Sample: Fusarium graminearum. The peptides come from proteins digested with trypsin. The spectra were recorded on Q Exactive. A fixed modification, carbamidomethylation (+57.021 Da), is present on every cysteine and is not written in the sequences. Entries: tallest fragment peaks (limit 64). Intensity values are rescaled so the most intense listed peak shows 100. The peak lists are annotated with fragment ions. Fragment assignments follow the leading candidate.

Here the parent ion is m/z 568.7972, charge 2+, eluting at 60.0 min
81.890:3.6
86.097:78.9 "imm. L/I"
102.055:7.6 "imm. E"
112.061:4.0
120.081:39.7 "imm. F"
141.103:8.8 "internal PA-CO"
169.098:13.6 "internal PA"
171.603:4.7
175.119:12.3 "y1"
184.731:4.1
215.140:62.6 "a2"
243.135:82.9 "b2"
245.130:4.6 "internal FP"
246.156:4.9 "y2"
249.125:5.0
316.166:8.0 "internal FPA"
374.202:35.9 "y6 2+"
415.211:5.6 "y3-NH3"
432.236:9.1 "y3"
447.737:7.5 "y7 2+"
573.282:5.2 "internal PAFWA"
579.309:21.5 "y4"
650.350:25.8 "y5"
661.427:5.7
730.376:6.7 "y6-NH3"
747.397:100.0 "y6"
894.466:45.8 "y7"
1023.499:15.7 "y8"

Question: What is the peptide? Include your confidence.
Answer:
#1 IEFPAFWAR: high